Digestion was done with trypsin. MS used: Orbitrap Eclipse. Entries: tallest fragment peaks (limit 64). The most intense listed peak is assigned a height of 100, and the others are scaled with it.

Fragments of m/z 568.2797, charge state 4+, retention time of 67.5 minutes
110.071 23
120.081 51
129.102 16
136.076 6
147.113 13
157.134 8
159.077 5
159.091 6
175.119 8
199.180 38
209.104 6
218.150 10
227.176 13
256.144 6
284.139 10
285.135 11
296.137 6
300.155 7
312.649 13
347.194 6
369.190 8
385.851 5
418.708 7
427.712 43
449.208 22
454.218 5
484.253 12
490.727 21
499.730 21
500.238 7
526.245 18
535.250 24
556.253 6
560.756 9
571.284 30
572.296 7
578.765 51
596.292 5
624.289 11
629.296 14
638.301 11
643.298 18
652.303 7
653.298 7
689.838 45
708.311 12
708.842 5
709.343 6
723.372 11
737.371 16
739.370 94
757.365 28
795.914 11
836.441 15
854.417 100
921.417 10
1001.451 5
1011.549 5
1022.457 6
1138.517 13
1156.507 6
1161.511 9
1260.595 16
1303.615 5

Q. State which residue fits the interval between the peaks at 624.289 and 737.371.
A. That is a gap of 113.082, so it matches leucine or isoleucine (L/I) (residue mass 113.084).

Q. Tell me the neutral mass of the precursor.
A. 2269.090 Da, where the mass equals 4 times (m/z − 1.00728).

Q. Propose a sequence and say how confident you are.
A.
1. HFTTHIC(+57.02)TASFLPWSHAEK - 90%

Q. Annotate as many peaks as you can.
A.
H immonium	110.071
F immonium	120.081
y1-H2O+	129.102
y1+	147.113
int AS	159.077
W immonium	159.091
int HA	209.104
int PW-CO	256.144
int PW	284.139
b2+	285.135
int SHA	296.137
b5++	312.649
y3+	347.194
b6++	369.190
y7-H2O++	418.708
y7++	427.712
b7++	449.208
y4+	484.253
b8-H2O++	490.727
b8++	499.730
b9-H2O++	526.245
b9++	535.250
y5+	571.284
b10++	578.765
a5+	596.292
b5+	624.289
b11-H2O++	643.298
b11++	652.303
int PWSHAE	708.311
b12++	708.842
b12++ isotope	709.343
b6+	737.371
y6+	757.365
y7+	854.417
b10-H2O+	1138.517

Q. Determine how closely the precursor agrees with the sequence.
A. Taking 568.2757 as the calculated m/z, the error equals +7.0 ppm.

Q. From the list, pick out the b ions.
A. b2, b5, b6, b7, b8, b9, b10, b11 and b12.

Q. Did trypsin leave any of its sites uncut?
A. No, none.